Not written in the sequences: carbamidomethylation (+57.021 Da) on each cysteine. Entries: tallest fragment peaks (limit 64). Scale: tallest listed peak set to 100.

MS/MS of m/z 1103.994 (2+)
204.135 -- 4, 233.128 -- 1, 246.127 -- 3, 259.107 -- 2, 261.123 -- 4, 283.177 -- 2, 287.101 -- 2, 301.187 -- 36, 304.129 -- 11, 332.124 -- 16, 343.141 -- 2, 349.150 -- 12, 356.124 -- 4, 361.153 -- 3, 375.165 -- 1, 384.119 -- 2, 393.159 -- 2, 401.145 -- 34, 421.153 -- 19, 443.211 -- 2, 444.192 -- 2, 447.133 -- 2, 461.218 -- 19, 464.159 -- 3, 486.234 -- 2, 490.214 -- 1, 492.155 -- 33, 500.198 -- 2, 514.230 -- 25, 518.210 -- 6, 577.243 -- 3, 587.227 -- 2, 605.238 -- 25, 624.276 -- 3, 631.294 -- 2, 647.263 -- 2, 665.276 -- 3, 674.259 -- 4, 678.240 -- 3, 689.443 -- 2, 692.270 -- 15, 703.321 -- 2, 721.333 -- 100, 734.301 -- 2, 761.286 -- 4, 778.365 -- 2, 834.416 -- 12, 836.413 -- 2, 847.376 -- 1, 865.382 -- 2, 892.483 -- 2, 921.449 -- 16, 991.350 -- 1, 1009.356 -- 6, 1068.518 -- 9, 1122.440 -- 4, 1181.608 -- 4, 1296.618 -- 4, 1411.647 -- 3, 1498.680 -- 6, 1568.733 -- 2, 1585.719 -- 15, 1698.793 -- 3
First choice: [Acetyl]-EYCITSDDLFSLPYCPGK [very likely]
Modifications: acetylation on the N-terminus; Chemical formula: C98H143N21O33S2; Monoisotopic mass: 2205.9599 Da; Matched intensity: 47%; Source protein: Thioredoxin reductase 3 (TXNRD3, Q86VQ6); Protein positions: 319-336; Protein's organism: Homo sapiens; Stretches of unproven order: E1-T5, G17-K18
Interpreted peaks:
204.135 -- 4 y2, 233.128 -- 1 PY-CO internal, 246.127 -- 3 ?, 259.107 -- 2 ?, 261.123 -- 4 PY internal, 283.177 -- 2 y3-H2O, 287.101 -- 2 ?, 301.187 -- 36 y3, 304.129 -- 11 ?, 332.124 -- 16 ?, 343.141 -- 2 ?, 349.150 -- 12 ?, 356.124 -- 4 ?, 361.153 -- 3 ?, 375.165 -- 1 ?, 384.119 -- 2 ?, 393.159 -- 2 ?, 401.145 -- 34 ?, 421.153 -- 19 PYC internal, 443.211 -- 2 ?, 444.192 -- 2 y4-NH3, 447.133 -- 2 ?, 461.218 -- 19 y4, 464.159 -- 3 ?, 486.234 -- 2 ?, 490.214 -- 1 ?, 492.155 -- 33 ?, 500.198 -- 2 ?, 514.230 -- 25 ?, 518.210 -- 6 ?, 577.243 -- 3 ?, 587.227 -- 2 ?, 605.238 -- 25 ?, 624.276 -- 3 y5, 631.294 -- 2 ?, 647.263 -- 2 ?, 665.276 -- 3 ?, 674.259 -- 4 ?, 678.240 -- 3 ?, 689.443 -- 2 ?, 692.270 -- 15 ?, 703.321 -- 2 ?, 721.333 -- 100 y6, 734.301 -- 2 ?, 761.286 -- 4 ?, 778.365 -- 2 ?, 834.416 -- 12 y7, 836.413 -- 2 ?, 847.376 -- 1 ?, 865.382 -- 2 ?, 892.483 -- 2 ?, 921.449 -- 16 y8, 991.350 -- 1 ?, 1009.356 -- 6 ?, 1068.518 -- 9 y9, 1122.440 -- 4 ?, 1181.608 -- 4 y10, 1296.618 -- 4 y11, 1411.647 -- 3 y12, 1498.680 -- 6 y13, 1568.733 -- 2 ?, 1585.719 -- 15 ?, 1698.793 -- 3 ?

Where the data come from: Species: Homo sapiens. Sample details: run type: fraction series; strain: MHCC97H; material: cells; health: hepatocellular carcinoma; method: Q Exactive, data-dependent LC-MS/MS; fraction: fraction 10. Ion dissociation was performed by HCD.